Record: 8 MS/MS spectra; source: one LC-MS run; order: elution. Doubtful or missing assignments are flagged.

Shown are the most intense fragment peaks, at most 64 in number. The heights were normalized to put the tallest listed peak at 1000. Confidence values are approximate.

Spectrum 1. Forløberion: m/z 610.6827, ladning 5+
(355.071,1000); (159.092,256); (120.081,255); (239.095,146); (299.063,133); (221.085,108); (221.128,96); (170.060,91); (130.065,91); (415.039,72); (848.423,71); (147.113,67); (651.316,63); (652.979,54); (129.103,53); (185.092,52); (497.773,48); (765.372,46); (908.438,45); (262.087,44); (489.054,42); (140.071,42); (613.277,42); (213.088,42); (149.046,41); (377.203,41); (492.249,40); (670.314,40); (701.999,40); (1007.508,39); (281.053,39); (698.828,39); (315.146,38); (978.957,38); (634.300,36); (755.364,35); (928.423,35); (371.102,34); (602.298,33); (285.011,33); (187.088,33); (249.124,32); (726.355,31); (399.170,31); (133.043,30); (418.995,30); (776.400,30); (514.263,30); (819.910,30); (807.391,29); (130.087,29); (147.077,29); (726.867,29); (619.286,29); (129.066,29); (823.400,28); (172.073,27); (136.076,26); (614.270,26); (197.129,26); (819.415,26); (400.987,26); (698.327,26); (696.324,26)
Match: EKW(+31.99)QQGNTFTC(+57.02)SVLHEGLHNHHTEK
Estimated confidence: 0.35
Other possibilities: none close
Assignments:
(355.071,1000) ?; (159.092,256) immonium W; (120.081,255) immonium F; (239.095,146) ?; (299.063,133) ?; (221.085,108) ?; (221.128,96) ?; (170.060,91) ?; (130.065,91) ?; (415.039,72) ?; (848.423,71) ?; (147.113,67) y1; (651.316,63) y5; (652.979,54) ?; (129.103,53) y1-H2O; (185.092,52) ?; (497.773,48) ?; (765.372,46) y6; (908.438,45) ?; (262.087,44) ?; (489.054,42) ?; (140.071,42) ?; (613.277,42) ?; (213.088,42) ?; (149.046,41) ?; (377.203,41) y3; (492.249,40) ?; (670.314,40) ?; (701.999,40) ?; (1007.508,39) ?; (281.053,39) ?; (698.828,39) ?; (315.146,38) ?; (978.957,38) ?; (634.300,36) y5-NH3; (755.364,35) ?; (928.423,35) ?; (371.102,34) ?; (602.298,33) ?; (285.011,33) ?; (187.088,33) ?; (249.124,32) y4-NH3^2; (726.355,31) y12^2; (399.170,31) ?; (133.043,30) immonium C(cam); (418.995,30) ?; (776.400,30) ?; (514.263,30) y4; (819.910,30) y14^2+i; (807.391,29) ?; (130.087,29) y1-NH3; (147.077,29) ?; (726.867,29) ?; (619.286,29) ?; (129.066,29) ?; (823.400,28) ?; (172.073,27) ?; (136.076,26) ?; (614.270,26) ?; (197.129,26) ?; (819.415,26) y14^2; (400.987,26) ?; (698.327,26) ?; (696.324,26) ?

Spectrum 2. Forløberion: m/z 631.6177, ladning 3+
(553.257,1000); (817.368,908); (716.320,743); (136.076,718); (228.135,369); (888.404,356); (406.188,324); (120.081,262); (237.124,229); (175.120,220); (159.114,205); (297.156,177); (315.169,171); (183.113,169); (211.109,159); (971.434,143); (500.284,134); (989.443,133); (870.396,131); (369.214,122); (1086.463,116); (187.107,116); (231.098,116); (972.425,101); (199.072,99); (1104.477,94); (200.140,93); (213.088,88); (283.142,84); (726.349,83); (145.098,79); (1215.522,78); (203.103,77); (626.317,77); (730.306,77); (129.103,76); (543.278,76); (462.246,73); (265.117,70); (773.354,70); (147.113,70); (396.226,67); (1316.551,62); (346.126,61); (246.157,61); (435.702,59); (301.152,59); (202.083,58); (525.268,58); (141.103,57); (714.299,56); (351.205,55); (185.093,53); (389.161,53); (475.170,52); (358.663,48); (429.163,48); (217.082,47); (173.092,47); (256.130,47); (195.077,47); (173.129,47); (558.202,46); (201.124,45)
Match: LNSVT(+27.99)TEDTATYYC(+57.02)AR
Estimated confidence: 0.85
Other possibilities: none close
PTMs: formylation on T5 and carbamidomethylation on C14
Chemical formula: C79H121N21O31S
Intensity explained: 38%
Assignments:
(553.257,1000) ?; (817.368,908) ?; (716.320,743) ?; (136.076,718) immonium Y; (228.135,369) b2; (888.404,356) b8; (406.188,324) y3; (120.081,262) ?; (237.124,229) ?; (175.120,220) y1; (159.114,205) ?; (297.156,177) b3-H2O; (315.169,171) b3; (183.113,169) ?; (211.109,159) b2-NH3; (971.434,143) b9-H2O; (500.284,134) ?; (989.443,133) b9; (870.396,131) ?; (369.214,122) ?; (1086.463,116) ?; (187.107,116) ?; (231.098,116) ?; (972.425,101) b9-NH3; (199.072,99) ?; (1104.477,94) ?; (200.140,93) a2; (213.088,88) ?; (283.142,84) NSV-H2O internal; (726.349,83) ?; (145.098,79) ?; (1215.522,78) ?; (203.103,77) ?; (626.317,77) b6-H2O; (730.306,77) ?; (129.103,76) ?; (543.278,76) b5; (462.246,73) ?; (265.117,70) ?; (773.354,70) ?; (147.113,70) ?; (396.226,67) b4-H2O; (1316.551,62) ?; (346.126,61) TED internal; (246.157,61) y2; (435.702,59) ?; (301.152,59) NSV internal; (202.083,58) ?; (525.268,58) b5-H2O; (141.103,57) ?; (714.299,56) ?; (351.205,55) ?; (185.093,53) ?; (389.161,53) y3-NH3; (475.170,52) T(+27.99)TED internal; (358.663,48) ?; (429.163,48) ?; (217.082,47) ?; (173.092,47) ?; (256.130,47) ?; (195.077,47) ?; (173.129,47) ?; (558.202,46) YYC(+57.02)A internal; (201.124,45) ?

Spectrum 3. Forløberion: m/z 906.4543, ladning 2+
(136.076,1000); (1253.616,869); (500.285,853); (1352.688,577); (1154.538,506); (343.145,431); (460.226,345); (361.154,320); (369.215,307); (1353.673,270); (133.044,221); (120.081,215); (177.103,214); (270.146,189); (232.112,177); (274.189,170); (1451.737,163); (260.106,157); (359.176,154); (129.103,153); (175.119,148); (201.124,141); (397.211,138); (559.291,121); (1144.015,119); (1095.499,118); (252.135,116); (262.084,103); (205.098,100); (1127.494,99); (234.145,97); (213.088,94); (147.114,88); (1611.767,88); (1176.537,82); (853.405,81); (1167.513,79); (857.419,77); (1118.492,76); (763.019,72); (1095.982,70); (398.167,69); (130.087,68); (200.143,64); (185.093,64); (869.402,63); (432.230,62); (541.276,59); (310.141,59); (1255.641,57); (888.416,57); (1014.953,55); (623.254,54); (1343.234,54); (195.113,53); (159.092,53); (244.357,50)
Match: VTC(+57.02)VVVDIS(-18.01)QNDPEVR
Estimated confidence: 0.55
Other possibilities: VTC(+57.02)VVVD(-18.01)ISQNDPEVR 0.30
The fragments leave the site open.
Assignments (first sequence):
(136.076,1000) ?; (1253.616,869) y11; (500.285,853) y4; (1352.688,577) y12; (1154.538,506) y10; (343.145,431) b3-H2O; (460.226,345) b4; (361.154,320) b3; (369.215,307) ?; (1353.673,270) ?; (133.044,221) immonium C(cam); (120.081,215) ?; (177.103,214) ?; (270.146,189) ?; (232.112,177) C(+57.02)V-CO internal; (274.189,170) y2; (1451.737,163) y13; (260.106,157) C(+57.02)V internal; (359.176,154) C(+57.02)VV internal; (129.103,153) ?; (175.119,148) y1; (201.124,141) b2; (397.211,138) VDIS(-18.01) internal; (559.291,121) b5; (1144.015,119) ?; (1095.499,118) ?; (252.135,116) ?; (262.084,103) TC(+57.02) internal; (205.098,100) ?; (1127.494,99) ?; (234.145,97) ?; (213.088,94) DP internal; (147.114,88) ?; (1611.767,88) y14; (1176.537,82) ?; (853.405,81) ?; (1167.513,79) ?; (857.419,77) y7; (1118.492,76) ?; (763.019,72) ?; (1095.982,70) ?; (398.167,69) ?; (130.087,68) ?; (200.143,64) ?; (185.093,64) DP-CO internal; (869.402,63) ?; (432.230,62) a4; (541.276,59) b5-H2O; (310.141,59) ?; (1255.641,57) ?; (888.416,57) ?; (1014.953,55) ?; (623.254,54) ?; (1343.234,54) ?; (195.113,53) ?; (159.092,53) ?; (244.357,50) ?

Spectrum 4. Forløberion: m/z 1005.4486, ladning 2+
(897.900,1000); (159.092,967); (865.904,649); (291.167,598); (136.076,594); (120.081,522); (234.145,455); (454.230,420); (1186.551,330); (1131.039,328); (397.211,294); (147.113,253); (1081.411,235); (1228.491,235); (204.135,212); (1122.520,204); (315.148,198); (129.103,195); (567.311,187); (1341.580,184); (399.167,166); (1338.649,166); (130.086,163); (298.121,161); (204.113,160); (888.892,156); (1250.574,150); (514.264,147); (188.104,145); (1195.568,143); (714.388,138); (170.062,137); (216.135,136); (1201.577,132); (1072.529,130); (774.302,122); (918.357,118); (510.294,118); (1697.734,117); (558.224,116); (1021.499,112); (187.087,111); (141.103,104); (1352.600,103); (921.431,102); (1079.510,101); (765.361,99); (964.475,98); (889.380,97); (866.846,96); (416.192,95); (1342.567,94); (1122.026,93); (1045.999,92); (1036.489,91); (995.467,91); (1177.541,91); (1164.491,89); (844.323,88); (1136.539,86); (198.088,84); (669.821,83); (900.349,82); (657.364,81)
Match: NTPPTM(+15.99)D(+57.02)TDGSYFLYSK
Estimated confidence: 0.25
Other possibilities: NTPPTM(+15.99)DTD(+57.02)GSYFLYSK 0.15
The fragments leave the site open.
Assignments (first sequence):
(897.900,1000) y15^2; (159.092,967) ?; (865.904,649) y15-CH4SO^2; (291.167,598) ?; (136.076,594) immonium Y; (120.081,522) immonium F; (234.145,455) y2; (454.230,420) ?; (1186.551,330) ?; (1131.039,328) ?; (397.211,294) y3; (147.113,253) y1; (1081.411,235) ?; (1228.491,235) ?; (204.135,212) ?; (1122.520,204) ?; (315.148,198) ?; (129.103,195) y1-H2O; (567.311,187) ?; (1341.580,184) ?; (399.167,166) ?; (1338.649,166) ?; (130.086,163) y1-NH3; (298.121,161) ?; (204.113,160) ?; (888.892,156) y15-H2O^2; (1250.574,150) ?; (514.264,147) ?; (188.104,145) a2; (1195.568,143) ?; (714.388,138) ?; (170.062,137) ?; (216.135,136) y2-H2O; (1201.577,132) ?; (1072.529,130) ?; (774.302,122) ?; (918.357,118) ?; (510.294,118) y4; (1697.734,117) y14; (558.224,116) ?; (1021.499,112) ?; (187.087,111) ?; (141.103,104) ?; (1352.600,103) y11; (921.431,102) ?; (1079.510,101) y9; (765.361,99) ?; (964.475,98) y8; (889.380,97) y15-NH3^2; (866.846,96) ?; (416.192,95) ?; (1342.567,94) ?; (1122.026,93) ?; (1045.999,92) ?; (1036.489,91) ?; (995.467,91) ?; (1177.541,91) ?; (1164.491,89) ?; (844.323,88) ?; (1136.539,86) ?; (198.088,84) b2-H2O; (669.821,83) ?; (900.349,82) ?; (657.364,81) y5

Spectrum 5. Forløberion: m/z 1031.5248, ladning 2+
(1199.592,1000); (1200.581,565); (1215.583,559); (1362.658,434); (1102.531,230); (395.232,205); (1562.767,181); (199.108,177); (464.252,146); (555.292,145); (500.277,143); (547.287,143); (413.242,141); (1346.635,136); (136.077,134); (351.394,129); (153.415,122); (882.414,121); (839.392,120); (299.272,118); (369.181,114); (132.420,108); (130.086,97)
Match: STPTLTVFP(+15.99)PSTEELQGNK
Estimated confidence: 0.35
Other possibilities: none close
Assignments:
(1199.592,1000) ?; (1200.581,565) ?; (1215.583,559) y11; (1362.658,434) y12; (1102.531,230) y10; (395.232,205) ?; (1562.767,181) y14; (199.108,177) ?; (464.252,146) ?; (555.292,145) ?; (500.277,143) b5; (547.287,143) ?; (413.242,141) TPTL internal; (1346.635,136) ?; (136.077,134) ?; (351.394,129) ?; (153.415,122) ?; (882.414,121) ?; (839.392,120) ?; (299.272,118) ?; (369.181,114) b4-H2O; (132.420,108) ?; (130.086,97) y1-NH3

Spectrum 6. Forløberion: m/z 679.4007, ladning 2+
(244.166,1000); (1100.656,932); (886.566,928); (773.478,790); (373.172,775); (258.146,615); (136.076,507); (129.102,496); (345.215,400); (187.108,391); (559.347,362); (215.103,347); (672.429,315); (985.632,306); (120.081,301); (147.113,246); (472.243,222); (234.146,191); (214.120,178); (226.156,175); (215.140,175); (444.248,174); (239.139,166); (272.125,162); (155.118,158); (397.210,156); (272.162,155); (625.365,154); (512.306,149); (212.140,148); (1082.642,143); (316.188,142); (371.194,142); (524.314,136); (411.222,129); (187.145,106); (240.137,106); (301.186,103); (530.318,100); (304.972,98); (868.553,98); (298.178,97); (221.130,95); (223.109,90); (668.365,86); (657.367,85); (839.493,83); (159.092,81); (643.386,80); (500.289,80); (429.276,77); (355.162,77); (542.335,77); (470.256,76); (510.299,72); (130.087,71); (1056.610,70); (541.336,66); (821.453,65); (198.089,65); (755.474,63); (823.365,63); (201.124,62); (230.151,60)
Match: TK(+27.99)DVLTITLTPK
Estimated confidence: 0.85
Other possibilities: none close
PTMs: formylation on K2
Chemical formula: C61H108N14O20
Intensity explained: 71%
Assignments:
(244.166,1000) y2; (1100.656,932) y10; (886.566,928) y8; (773.478,790) y7; (373.172,775) b3; (258.146,615) b2; (136.076,507) ?; (129.102,496) y1-H2O; (345.215,400) y3; (187.108,391) DV-CO internal; (559.347,362) y5; (215.103,347) DV internal; (672.429,315) y6; (985.632,306) y9; (120.081,301) ?; (147.113,246) y1; (472.243,222) b4; (234.146,191) ?; (214.120,178) ?; (226.156,175) y2-H2O; (215.140,175) LT internal; (444.248,174) a4; (239.139,166) ?; (272.125,162) K(+27.99)D internal; (155.118,158) ?; (397.210,156) ?; (272.162,155) ?; (625.365,154) ?; (512.306,149) ?; (212.140,148) ?; (1082.642,143) y10-H2O; (316.188,142) TIT internal; (371.194,142) K(+27.99)DV internal; (524.314,136) ?; (411.222,129) ?; (187.145,106) LT-CO internal; (240.137,106) b2-H2O; (301.186,103) ?; (530.318,100) ?; (304.972,98) ?; (868.553,98) y8-H2O; (298.178,97) TIT-H2O internal; (221.130,95) ?; (223.109,90) ?; (668.365,86) b6-H2O; (657.367,85) ?; (839.493,83) ?; (159.092,81) ?; (643.386,80) ?; (500.289,80) ?; (429.276,77) ?; (355.162,77) b3-H2O; (542.335,77) ?; (470.256,76) ?; (510.299,72) ?; (130.087,71) y1-NH3; (1056.610,70) ?; (541.336,66) y5-H2O; (821.453,65) ?; (198.089,65) ?; (755.474,63) y7-H2O; (823.365,63) ?; (201.124,62) ?; (230.151,60) a2

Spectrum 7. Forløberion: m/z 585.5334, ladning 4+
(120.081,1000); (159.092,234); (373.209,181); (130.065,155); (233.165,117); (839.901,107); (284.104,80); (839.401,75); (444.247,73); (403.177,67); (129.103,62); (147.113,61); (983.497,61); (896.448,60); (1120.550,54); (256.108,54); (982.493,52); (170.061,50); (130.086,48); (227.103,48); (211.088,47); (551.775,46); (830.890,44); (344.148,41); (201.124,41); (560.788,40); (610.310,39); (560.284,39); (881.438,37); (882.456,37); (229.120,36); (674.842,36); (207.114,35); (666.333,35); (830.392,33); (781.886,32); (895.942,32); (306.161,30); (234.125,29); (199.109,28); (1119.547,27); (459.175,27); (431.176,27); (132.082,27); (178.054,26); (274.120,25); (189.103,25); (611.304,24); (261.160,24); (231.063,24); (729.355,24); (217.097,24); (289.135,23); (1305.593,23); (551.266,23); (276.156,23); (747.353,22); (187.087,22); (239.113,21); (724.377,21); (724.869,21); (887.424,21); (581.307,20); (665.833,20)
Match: FS(-18.01)WFIDDVEVHTAQTHAPEK
Estimated confidence: 0.20
Other possibilities: FSWFID(-18.01)DVEVHTAQTHAPEK 0.05; FSWFIDD(-18.01)VEVHTAQTHAPEK 0.05
The fragments leave the site open.
Assignments (first sequence):
(120.081,1000) immonium F; (159.092,234) immonium W; (373.209,181) y3; (130.065,155) ?; (233.165,117) FI-CO internal; (839.901,107) ?; (284.104,80) ?; (839.401,75) ?; (444.247,73) y4; (403.177,67) b3; (129.103,62) y1-H2O; (147.113,61) y1; (983.497,61) y9+i; (896.448,60) ?; (1120.550,54) ?; (256.108,54) S(-18.01)W internal; (982.493,52) y9; (170.061,50) ?; (130.086,48) y1-NH3; (227.103,48) PE internal; (211.088,47) ?; (551.775,46) y10-NH3^2; (830.890,44) y15-NH3^2+i; (344.148,41) IDD internal; (201.124,41) ID-CO internal; (560.788,40) y10^2+i; (610.310,39) ?; (560.284,39) y10^2; (881.438,37) y8; (882.456,37) ?; (229.120,36) ID internal; (674.842,36) ?; (207.114,35) ?; (666.333,35) ?; (830.392,33) y15-NH3^2; (781.886,32) ?; (895.942,32) ?; (306.161,30) ?; (234.125,29) ?; (199.109,28) PE-CO internal; (1119.547,27) y10; (459.175,27) DDVE internal; (431.176,27) ?; (132.082,27) ?; (178.054,26) ?; (274.120,25) ?; (189.103,25) a2; (611.304,24) ?; (261.160,24) FI internal; (231.063,24) DD internal; (729.355,24) ?; (217.097,24) b2; (289.135,23) ?; (1305.593,23) ?; (551.266,23) y10-H2O^2; (276.156,23) y2; (747.353,22) ?; (187.087,22) ?; (239.113,21) HT internal; (724.377,21) ?; (724.869,21) ?; (887.424,21) ?; (581.307,20) y5; (665.833,20) y12-NH3^2

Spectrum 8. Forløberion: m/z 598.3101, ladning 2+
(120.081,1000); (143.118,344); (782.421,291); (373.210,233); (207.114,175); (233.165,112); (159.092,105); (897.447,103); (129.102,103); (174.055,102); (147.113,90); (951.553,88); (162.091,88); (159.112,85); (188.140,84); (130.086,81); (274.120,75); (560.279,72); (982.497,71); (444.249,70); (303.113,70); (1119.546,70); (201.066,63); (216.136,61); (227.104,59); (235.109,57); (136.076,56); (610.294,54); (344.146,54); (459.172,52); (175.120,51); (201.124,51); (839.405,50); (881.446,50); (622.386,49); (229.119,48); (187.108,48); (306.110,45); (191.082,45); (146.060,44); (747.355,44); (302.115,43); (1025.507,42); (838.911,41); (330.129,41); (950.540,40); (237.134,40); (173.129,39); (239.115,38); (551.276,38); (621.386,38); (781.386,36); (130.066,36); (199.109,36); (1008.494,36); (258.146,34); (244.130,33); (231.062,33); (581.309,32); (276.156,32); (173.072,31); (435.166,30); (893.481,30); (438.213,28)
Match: (+57.02)-LQDPFSLYR
Estimated confidence: 0.65
Other possibilities: none close
Assignments:
(120.081,1000) immonium F; (143.118,344) a1; (782.421,291) y6; (373.210,233) ?; (207.114,175) ?; (233.165,112) ?; (159.092,105) ?; (897.447,103) y7; (129.102,103) ?; (174.055,102) ?; (147.113,90) ?; (951.553,88) ?; (162.091,88) ?; (159.112,85) ?; (188.140,84) ?; (130.086,81) ?; (274.120,75) ?; (560.279,72) ?; (982.497,71) ?; (444.249,70) ?; (303.113,70) ?; (1119.546,70) ?; (201.066,63) ?; (216.136,61) ?; (227.104,59) ?; (235.109,57) ?; (136.076,56) immonium Y; (610.294,54) ?; (344.146,54) ?; (459.172,52) ?; (175.120,51) y1; (201.124,51) ?; (839.405,50) ?; (881.446,50) ?; (622.386,49) ?; (229.119,48) ?; (187.108,48) ?; (306.110,45) ?; (191.082,45) ?; (146.060,44) ?; (747.355,44) ?; (302.115,43) ?; (1025.507,42) y8; (838.911,41) ?; (330.129,41) ?; (950.540,40) ?; (237.134,40) ?; (173.129,39) ?; (239.115,38) ?; (551.276,38) ?; (621.386,38) ?; (781.386,36) ?; (130.066,36) ?; (199.109,36) ?; (1008.494,36) y8-NH3; (258.146,34) ?; (244.130,33) ?; (231.062,33) ?; (581.309,32) ?; (276.156,32) ?; (173.072,31) ?; (435.166,30) ?; (893.481,30) ?; (438.213,28) ?

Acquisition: In terms of species, the sample is from Homo sapiens. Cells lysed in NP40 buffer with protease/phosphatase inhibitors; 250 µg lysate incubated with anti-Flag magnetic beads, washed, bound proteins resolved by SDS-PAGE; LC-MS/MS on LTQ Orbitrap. Sample details: strain: HEK293T; material: cell lysate; genotype: empty vector; extract: anti-Flag immunoprecipitation. Protease used: trypsin. Which instrument and fragmentation? LTQ Orbitrap and HCD.